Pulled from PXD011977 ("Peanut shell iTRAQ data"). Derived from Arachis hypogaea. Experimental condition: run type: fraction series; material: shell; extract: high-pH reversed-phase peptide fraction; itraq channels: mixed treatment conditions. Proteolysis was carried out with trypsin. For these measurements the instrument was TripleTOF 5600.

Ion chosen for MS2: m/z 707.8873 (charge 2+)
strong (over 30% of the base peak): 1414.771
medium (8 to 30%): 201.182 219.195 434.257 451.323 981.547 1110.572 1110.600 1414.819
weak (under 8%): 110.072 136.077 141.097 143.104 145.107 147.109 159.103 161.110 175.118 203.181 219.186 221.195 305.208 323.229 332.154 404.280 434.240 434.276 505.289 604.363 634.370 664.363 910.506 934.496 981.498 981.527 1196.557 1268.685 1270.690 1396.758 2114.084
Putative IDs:
1) (+304.21)-EAVFTTLSSR (probable)
Modified residues: an iTRAQ 8-plex tag on the N-terminus; Calculated mass: 1413.7770 Da; Error: -12.0 ppm; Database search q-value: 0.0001; Neutral mass: 1413.760 Da; Residues the ladder does not order: T5-S9
Labelled peaks: 175.118 y1, 664.363 y6, 910.506 y8, 981.527 y9, 434.257 b1, 505.289 b2, 604.363 b3, 332.154 y3-NH3